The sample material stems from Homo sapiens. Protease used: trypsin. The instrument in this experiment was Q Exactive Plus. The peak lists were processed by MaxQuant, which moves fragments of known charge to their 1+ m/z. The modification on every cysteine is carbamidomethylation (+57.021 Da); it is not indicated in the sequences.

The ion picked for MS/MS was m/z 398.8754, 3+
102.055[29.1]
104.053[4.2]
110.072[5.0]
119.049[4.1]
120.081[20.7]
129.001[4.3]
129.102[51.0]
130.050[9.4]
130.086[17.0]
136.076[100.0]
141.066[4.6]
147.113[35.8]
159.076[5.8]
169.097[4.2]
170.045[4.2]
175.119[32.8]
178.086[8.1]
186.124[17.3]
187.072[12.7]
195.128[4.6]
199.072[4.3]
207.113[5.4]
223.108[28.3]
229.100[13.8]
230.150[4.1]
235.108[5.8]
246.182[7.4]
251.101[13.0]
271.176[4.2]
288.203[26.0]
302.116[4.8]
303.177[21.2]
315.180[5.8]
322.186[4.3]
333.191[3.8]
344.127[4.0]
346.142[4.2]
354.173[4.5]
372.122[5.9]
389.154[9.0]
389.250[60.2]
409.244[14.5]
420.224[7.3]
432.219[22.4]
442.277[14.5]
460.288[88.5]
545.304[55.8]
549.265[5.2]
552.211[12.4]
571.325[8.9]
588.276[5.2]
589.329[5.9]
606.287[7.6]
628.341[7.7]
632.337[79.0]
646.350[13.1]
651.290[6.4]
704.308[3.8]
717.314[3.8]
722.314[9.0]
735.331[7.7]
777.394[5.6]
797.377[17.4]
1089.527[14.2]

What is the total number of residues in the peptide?
It contains 11 residues.

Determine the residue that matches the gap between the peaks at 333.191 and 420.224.
The residue matching the gap of 87.033 is serine (S), residue mass 87.032.

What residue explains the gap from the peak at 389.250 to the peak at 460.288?
Observed difference: 71.038. Matching residue: alanine (A). Residue mass: 71.037.

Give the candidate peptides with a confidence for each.
1. GKFSEGEATLR	high, 99%

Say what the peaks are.
ion	m/z
y1	175.12
y2	288.20
y3	389.25
y3^2	195.13
y4	460.29
y5	589.33
y6	646.35
b2	186.12
b3	333.19
b4	420.22
b5	549.27
b6	606.29
b7	735.33
y2-17	271.18
y4-18	442.28
y5-18	571.33
y6-18	628.34
b2-17	169.10
b3-18	315.18
b6-18	588.28
b7-18	717.31
immonium E	102.06
immonium F	120.08

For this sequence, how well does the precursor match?
m/z calculated: 398.8753. Resulting error: +0.3 ppm.

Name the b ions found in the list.
b2, b3, b4, b5, b6 and b7.

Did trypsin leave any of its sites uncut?
No cut occurred after K2, so the count is 1.

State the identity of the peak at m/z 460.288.
The m/z 460.288 peak is y4, meaning the last 4 residues (ATLR), charge 1+.